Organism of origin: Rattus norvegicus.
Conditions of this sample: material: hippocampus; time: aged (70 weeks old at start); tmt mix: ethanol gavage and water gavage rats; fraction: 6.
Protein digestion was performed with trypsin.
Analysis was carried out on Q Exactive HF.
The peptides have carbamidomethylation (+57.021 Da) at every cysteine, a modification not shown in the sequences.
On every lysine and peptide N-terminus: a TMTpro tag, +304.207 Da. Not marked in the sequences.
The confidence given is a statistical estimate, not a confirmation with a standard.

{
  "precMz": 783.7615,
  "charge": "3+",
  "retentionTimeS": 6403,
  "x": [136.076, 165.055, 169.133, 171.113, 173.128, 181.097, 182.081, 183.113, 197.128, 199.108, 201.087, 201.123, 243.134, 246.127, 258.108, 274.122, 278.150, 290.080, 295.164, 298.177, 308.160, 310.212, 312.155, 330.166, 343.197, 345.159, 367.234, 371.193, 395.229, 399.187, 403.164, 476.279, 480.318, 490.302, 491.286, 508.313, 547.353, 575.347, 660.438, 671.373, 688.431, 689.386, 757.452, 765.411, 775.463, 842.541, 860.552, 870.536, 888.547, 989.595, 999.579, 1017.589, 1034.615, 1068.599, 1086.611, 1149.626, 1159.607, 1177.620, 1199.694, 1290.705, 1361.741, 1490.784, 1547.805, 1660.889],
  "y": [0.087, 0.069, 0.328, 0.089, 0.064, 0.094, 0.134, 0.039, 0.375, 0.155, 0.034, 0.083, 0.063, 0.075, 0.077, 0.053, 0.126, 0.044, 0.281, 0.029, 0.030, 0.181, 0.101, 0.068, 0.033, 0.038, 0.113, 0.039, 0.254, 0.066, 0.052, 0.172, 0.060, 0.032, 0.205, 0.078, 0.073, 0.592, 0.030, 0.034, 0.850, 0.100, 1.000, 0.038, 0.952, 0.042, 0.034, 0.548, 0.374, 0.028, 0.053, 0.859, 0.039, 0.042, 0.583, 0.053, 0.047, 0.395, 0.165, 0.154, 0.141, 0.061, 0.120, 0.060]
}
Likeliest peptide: GNVLSLECIAEGLPTPVIY
Reliability: almost certain, 99%
Modifications: only the fixed ones
Formula: C100[13C]7H174N22[15N]2O32S
Calculated monoisotopic mass: 2348.2622 Da
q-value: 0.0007
Neutral mass: 2348.263 Da
Cleavage: one end was not made by the enzyme
Peaks accounted for: 182.08 y1 | 295.16 y2 | 491.29 y4 | 689.39 y6 | 476.28 b2 | 575.35 b3 | 688.43 b4 | 775.46 b5 | 888.55 b6 | 1017.59 b7 | 1177.62 b8 | 1290.71 b9 | 1361.74 b10 | 1490.78 b11 | 1547.81 b12 | 1660.89 b13 | 671.37 y6-H2O | 757.45 b5-H2O | 870.54 b6-H2O | 999.58 b7-H2O | 1159.61 b8-H2O | 547.35 a3 | 660.44 a4 | 860.55 a6 | 989.60 a7 | 1149.63 a8 | 169.13 int. PV-CO | 171.11 int. GL | 173.13 int. LS-CO | 181.10 int. PT-H2O | 183.11 int. LS-H2O | 197.13 int. PV | 199.11 int. PT | 201.09 int. AE | 201.12 int. LS | 243.13 int. LE | 246.13 int. CI-CO | 258.11 int. AEG | 274.12 int. CI | 290.08 int. EC | 298.18 int. TPV | 310.21 int. PVI | 312.16 int. SLE-H2O | 330.17 int. SLE | 345.16 int. CIA | 371.19 int. IAEG | 395.23 int. PTPV | 403.16 int. LEC | 508.31 int. PTPVI | 136.08 immonium Y